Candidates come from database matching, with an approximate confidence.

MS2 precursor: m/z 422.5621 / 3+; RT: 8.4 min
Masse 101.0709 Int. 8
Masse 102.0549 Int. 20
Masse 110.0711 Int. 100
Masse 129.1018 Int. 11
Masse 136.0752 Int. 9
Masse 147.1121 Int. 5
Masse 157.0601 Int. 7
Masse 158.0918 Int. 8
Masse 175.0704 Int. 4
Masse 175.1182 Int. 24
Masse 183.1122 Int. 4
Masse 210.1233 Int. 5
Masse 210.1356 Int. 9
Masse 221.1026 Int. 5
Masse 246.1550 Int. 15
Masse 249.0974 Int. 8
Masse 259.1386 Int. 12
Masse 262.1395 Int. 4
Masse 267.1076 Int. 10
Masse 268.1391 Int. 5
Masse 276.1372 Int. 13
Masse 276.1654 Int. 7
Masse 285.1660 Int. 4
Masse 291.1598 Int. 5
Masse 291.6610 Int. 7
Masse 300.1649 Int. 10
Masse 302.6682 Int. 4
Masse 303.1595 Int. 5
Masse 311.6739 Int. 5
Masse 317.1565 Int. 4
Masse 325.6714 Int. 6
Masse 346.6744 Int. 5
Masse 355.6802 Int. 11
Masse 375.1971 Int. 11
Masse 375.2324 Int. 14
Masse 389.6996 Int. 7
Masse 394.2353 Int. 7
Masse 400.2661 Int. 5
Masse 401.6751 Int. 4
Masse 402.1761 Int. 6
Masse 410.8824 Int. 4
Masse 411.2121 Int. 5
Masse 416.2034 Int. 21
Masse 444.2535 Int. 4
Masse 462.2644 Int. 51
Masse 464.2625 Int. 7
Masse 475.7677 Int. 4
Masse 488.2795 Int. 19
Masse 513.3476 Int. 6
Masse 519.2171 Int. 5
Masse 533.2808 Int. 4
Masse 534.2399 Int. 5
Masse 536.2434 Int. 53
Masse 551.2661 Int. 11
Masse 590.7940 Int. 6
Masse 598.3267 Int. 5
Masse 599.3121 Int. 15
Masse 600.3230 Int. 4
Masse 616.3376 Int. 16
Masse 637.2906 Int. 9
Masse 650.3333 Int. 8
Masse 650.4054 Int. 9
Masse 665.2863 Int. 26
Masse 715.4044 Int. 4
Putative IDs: {"QRHEVQIEAR": "99%"}
Modifications: none; Formula: C52H88N20O17; Calculated mass: 1264.6636 Da; Error: +0.7 ppm; Cleavages seen: 7 of 9
Labelled peaks: 101.0709 = a1, 102.0549 = E immonium, 110.0711 = H immonium, 158.0918 = y1-NH3, 175.1182 = y1, 246.1550 = y2, 249.0974 = int HE-H2O, 267.1076 = int HE, 268.1391 = b2-NH3, 276.1372 = b4++, 285.1660 = b2, 317.1565 = b5-NH3++, 325.6714 = b5++, 375.1971 = y3, 389.6996 = b6++, 488.2795 = y4, 534.2399 = b4-NH3, 551.2661 = b4, 598.3267 = y5-H2O, 599.3121 = y5-NH3, 616.3376 = y5, 650.3333 = b5, 715.4044 = y6
Further peaks fit a co-eluting peptide: RTYDEHSVTR, charge 3, m/z 421.87; its peaks: 276.1654 = y2, 375.2324 = y3, 462.2644 = y4, 536.2434 = b4, 665.2863 = b5

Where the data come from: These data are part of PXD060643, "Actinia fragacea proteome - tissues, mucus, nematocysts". The sample under study is from Actinia fragacea. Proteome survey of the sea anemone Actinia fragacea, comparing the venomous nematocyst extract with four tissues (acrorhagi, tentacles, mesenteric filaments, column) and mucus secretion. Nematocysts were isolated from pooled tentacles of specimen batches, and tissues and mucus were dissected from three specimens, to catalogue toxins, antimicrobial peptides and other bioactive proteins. Sample conditions: extract: SDT buffer protein extract, trypsin digest. The digestion used trypsin. The instrument was Q Exactive HF.